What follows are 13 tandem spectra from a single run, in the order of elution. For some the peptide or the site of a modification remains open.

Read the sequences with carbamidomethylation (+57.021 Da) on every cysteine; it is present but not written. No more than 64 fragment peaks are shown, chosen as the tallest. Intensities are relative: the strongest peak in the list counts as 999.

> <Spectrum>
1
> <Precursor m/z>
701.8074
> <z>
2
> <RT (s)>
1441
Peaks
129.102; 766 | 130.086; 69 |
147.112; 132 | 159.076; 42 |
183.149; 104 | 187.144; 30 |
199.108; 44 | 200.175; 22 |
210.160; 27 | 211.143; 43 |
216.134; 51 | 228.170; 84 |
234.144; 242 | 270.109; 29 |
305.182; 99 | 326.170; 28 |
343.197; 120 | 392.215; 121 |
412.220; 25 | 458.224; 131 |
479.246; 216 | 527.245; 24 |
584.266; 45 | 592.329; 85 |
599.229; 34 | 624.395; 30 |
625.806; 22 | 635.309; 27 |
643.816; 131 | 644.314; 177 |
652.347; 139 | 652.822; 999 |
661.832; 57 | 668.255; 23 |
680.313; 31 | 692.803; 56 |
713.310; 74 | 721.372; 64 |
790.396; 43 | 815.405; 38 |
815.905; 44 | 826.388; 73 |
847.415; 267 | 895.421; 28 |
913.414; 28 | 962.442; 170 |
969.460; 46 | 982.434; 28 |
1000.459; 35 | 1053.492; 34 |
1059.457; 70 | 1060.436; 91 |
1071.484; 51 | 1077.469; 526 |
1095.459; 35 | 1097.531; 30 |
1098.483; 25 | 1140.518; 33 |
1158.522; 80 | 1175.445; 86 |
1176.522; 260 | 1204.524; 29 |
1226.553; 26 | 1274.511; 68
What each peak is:
parent-H3PO4²⁺ 652.822
y1-H2O 129.102
y11-H3PO4 1077.469
y9-H3PO4 847.415
y2 234.144
y5 479.246
y10-H3PO4 962.442
y1 147.112
b4 458.224
y4 392.215
b3 343.197
y3 305.182
y11 1175.445
y6 592.329
b2 228.170
b12-H3PO4 1158.522
b7-H3PO4 713.310
b8-H3PO4 826.388
y1-NH3 130.086
y12 1274.511
y7 721.372
parent-H2O²⁺ 692.803
y2-H2O 216.134
b6-H3PO4 584.266
b2-NH3 211.143
y8-H3PO4 790.396
int(SA) 159.076
b10-H3PO4 1000.459
b3-NH3 326.170
b2-H2O 210.160
a2 200.175
Putative peptide: KVDDGS[Phospho]ELSSASK, probability 0.99

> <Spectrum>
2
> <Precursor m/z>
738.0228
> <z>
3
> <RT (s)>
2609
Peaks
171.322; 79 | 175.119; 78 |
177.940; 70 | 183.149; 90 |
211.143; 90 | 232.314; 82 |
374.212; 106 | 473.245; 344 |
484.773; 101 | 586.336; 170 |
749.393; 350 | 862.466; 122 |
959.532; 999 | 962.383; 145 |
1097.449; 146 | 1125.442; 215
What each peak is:
y8 959.532
y6 749.393
y4 473.245
b10 1125.442
y5 586.336
a10 1097.449
b9 962.383
int(PL-CO) 183.149
int(PL) 211.143
y1 175.119
Putative peptide: GSFHCTNTGYKPLYIPSNR, probability 0.90

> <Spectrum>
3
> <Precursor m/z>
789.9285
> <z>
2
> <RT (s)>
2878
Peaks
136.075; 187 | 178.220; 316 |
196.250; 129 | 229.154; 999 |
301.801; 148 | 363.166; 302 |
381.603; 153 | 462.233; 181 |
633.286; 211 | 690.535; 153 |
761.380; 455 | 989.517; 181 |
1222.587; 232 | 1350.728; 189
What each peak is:
y2 229.154
b3 363.166
b11 1222.587
int(PDGTYV) 633.286
b12 1350.728
imm Y 136.075
b4 462.233
y9 989.517
Putative peptide: YAQVKPDGTYVKPL, probability 0.90

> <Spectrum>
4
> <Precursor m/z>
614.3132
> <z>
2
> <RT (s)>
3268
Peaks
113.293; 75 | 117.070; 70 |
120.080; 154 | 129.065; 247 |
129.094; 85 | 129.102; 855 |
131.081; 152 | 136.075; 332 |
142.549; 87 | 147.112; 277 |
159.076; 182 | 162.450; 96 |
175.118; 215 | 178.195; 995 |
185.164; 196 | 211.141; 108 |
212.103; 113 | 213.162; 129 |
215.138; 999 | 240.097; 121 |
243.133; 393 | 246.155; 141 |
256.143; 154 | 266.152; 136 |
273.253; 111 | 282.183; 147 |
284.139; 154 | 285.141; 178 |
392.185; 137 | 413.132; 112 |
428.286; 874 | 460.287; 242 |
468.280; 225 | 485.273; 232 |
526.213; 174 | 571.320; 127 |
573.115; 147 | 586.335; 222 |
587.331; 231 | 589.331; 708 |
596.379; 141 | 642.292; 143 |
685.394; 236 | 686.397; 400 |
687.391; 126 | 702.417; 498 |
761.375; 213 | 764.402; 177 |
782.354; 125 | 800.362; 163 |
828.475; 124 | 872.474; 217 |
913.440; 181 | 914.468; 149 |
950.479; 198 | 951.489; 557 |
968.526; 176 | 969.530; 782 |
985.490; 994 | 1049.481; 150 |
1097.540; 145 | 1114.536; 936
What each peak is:
a2 215.138
y9 985.490
y10 1114.536
y5 589.331
y6 702.417
b2 243.133
y4 460.287
y6-NH3 685.394
y1 175.118
b5 526.213
y2 246.155
y5-H2O 571.320
int(EN[Ammonia-loss]GE) 413.132
Putative peptide: LEN[Ammonia-loss]GEIETIAR, probability 0.70

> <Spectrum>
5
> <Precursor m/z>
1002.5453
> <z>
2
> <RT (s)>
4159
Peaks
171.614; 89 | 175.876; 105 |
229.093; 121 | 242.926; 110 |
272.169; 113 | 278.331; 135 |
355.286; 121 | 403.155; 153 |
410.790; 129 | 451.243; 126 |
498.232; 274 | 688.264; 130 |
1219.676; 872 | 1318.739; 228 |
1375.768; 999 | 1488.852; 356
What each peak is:
y13 1375.768
y11 1219.676
y14 1488.852
b5-H2O 498.232
y12 1318.739
b4 403.155
b2 229.093
Putative peptide: NNSSLIGVGYTQTLRPGVK, probability 0.90

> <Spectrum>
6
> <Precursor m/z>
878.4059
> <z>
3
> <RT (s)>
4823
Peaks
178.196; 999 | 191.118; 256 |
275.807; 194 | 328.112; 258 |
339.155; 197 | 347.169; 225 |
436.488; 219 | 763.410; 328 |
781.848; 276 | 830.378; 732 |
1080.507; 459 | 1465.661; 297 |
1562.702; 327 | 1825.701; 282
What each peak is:
y15²⁺ 830.378
y14 1562.702
y13 1465.661
y14²⁺ 781.848
a2 191.118
b3 347.169
Putative peptide: AFQQIAADEPPPEGCNSFFSVHGK, probability 0.60

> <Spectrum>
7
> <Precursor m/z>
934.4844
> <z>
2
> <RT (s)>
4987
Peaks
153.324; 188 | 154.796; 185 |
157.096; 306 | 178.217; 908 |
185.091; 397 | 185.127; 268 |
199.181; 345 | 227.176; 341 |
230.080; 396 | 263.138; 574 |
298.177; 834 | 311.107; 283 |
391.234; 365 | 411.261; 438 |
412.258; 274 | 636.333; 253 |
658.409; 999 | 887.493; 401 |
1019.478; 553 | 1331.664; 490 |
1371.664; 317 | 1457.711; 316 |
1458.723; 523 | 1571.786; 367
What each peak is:
b3 298.177
y2 263.138
y15 iso1 1458.723
b4 411.261
b2 185.091
y3 391.234
y15 1457.711
a2 157.096
y6 636.333
Putative peptide: SPILSSSASTSTLSSAKPF, probability 0.90

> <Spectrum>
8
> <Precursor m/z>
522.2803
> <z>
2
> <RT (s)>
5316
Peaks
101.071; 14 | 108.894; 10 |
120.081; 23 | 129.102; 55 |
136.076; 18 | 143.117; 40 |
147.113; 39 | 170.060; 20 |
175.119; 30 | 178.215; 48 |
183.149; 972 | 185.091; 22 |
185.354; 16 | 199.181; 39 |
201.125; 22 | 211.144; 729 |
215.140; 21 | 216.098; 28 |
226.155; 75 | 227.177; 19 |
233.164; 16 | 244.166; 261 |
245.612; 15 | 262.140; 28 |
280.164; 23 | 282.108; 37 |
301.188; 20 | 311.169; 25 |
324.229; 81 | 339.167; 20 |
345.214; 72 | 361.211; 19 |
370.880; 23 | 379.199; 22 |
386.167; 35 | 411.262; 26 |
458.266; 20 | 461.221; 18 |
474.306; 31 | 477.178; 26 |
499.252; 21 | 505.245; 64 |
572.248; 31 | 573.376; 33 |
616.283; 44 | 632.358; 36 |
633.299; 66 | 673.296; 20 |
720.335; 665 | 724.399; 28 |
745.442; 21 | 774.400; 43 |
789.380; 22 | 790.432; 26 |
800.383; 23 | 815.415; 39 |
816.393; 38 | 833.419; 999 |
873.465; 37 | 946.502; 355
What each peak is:
y7 833.419
a2 183.149
b2 211.144
y6 720.335
y8 946.502
y2 244.166
b3 324.229
y2-H2O 226.155
y3 345.214
y5 633.299
y4 505.245
y1-H2O 129.102
y5-NH3 616.283
int(LI-CO) 199.181
y1 147.113
y7-H2O 815.415
y7-NH3 816.393
int(SQ) 216.098
int(SQCT) 477.178
b4 411.262
int(IS) 201.125
int(LI) 227.177
imm Q 101.071
Putative peptide: PLISQCTPK, probability 0.99

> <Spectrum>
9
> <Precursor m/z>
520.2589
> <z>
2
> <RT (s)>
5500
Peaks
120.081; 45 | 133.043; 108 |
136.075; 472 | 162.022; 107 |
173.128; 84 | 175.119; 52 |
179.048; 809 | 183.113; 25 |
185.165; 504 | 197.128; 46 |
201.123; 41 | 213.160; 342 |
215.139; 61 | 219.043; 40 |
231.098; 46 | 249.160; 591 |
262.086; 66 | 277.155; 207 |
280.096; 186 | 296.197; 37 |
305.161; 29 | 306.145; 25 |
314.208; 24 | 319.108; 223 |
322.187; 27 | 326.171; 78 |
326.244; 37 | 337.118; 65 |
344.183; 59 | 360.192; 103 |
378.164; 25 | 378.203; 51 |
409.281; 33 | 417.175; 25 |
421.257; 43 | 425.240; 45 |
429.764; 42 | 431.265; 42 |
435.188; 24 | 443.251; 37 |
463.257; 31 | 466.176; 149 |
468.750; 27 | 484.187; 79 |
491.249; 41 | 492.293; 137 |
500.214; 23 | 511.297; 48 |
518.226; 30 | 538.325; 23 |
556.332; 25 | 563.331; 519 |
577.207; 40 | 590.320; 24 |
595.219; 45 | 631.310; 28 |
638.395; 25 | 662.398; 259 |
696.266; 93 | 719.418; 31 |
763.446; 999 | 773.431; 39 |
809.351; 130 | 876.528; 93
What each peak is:
y1 179.048
a2 185.165
b2 213.160
y3-H2O 319.108
y2 280.096
y4-H2O 466.176
y7-H2O 809.351
imm C(cam) 133.043
y6-H2O 696.266
y4 484.187
int(ITE-H2O) 326.171
y2-H2O 262.086
y3 337.118
int(ITE) 344.183
y5-H2O 595.219
imm F 120.081
int(ITEF) 491.249
int(VIT-H2O) 296.197
int(VITE) 443.251
b3 326.244
b4-H2O 409.281
int(FGT) 306.145
int(TEF) 378.164
b5 556.332
int(TEFG) 435.188
int(VIT) 314.208
b5-H2O 538.325
Putative peptide: IVITEFGTC, probability 0.99

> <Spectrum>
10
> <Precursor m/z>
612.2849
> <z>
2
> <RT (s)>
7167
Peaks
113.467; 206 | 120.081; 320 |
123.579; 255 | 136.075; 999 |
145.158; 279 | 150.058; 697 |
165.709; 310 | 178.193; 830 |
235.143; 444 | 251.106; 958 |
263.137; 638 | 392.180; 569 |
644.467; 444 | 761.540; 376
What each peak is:
imm Y 136.075
y2 251.106
y1 150.058
b2 263.137
b3 392.180
a2 235.143
imm F 120.081
Putative peptide: VYEVATFYTM, probability 0.80

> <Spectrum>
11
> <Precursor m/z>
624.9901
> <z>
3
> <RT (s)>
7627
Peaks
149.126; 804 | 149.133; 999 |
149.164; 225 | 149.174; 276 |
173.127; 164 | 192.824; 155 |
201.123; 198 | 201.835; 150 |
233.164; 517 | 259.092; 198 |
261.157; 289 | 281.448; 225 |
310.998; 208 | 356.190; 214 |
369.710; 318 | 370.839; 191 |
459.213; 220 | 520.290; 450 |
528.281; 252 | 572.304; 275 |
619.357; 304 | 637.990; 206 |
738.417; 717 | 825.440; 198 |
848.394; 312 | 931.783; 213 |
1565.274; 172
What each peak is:
y7 738.417
a2 233.164
y7²⁺ 369.710
b7 848.394
b2 261.157
b5-H2O 572.304
y5 528.281
y3 356.190
y8 825.440
y2-H2O 201.123
Putative peptide: LFETVEELSSPLTAHVT, probability 0.90

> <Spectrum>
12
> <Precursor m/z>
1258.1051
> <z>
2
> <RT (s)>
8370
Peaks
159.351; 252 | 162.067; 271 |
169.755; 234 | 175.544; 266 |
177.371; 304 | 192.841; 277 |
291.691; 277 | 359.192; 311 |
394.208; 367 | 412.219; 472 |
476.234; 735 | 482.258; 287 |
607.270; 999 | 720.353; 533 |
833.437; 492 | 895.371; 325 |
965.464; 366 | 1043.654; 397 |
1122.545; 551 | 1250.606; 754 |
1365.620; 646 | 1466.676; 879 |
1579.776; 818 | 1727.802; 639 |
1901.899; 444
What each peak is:
y5 607.270
y14 1466.676
y15 1579.776
y12 1250.606
y4 476.234
y13 1365.620
y10 1122.545
y6 720.353
y7 833.437
b5-H2O 412.219
b4 359.192
Putative peptide: GTVTAANSSFLTDGASAMLIMAEEK, probability 0.90

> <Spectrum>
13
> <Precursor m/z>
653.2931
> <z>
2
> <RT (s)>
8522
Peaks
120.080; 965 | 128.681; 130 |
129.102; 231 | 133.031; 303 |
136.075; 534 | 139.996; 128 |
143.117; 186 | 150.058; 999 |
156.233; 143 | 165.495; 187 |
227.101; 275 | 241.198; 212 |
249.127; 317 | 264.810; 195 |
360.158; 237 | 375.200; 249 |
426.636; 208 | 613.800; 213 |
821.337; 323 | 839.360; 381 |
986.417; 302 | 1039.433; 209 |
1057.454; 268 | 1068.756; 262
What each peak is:
y1 150.058
imm F 120.080
imm Y 136.075
b8 839.360
b8-H2O 821.337
y2 249.127
b9 986.417
int(PE) 227.101
b10 1057.454
b10-H2O 1039.433
Putative peptide: SGPEYASFFAVM, probability 0.80

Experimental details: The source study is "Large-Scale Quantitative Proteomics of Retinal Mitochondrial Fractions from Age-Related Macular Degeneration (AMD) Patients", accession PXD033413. Sample organism: Homo sapiens. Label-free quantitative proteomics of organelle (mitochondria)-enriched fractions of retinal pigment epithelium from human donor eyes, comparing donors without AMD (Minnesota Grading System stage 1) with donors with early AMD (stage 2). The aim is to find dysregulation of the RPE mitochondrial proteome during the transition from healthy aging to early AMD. Sample conditions: material: retinal pigment epithelium, organelle-enriched fraction; clinical group: early AMD (Minnesota Grading System stage 2). Proteolysis was carried out with trypsin. Acquisition instrument: Orbitrap Fusion Lumos.